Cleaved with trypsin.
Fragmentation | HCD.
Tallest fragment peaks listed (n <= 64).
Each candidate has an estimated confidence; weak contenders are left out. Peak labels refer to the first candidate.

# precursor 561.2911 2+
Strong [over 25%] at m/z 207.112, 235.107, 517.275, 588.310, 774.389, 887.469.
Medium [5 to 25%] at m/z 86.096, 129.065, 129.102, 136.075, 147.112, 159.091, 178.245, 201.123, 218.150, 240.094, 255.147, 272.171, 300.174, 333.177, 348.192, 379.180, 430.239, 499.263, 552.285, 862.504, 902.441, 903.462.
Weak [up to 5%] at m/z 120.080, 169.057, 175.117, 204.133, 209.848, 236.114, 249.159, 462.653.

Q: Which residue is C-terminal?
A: R, arginine.

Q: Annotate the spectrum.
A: 175.117: y1 | 272.171: y2 | 430.239: y4 | 517.275: y5 | 588.310: y6 | 774.389: y7 | 887.469: y8 | 235.107: b2 | 348.192: b3 | 255.147: y2-NH3 | 499.263: y5-H2O | 379.180: y7-NH3++ | 207.112: a2 | 552.285: precursor-H2O++ | 86.096: L/I immonium | 136.075: Y immonium | 159.091: W immonium

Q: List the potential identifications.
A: AYIWASGTPR - 0.99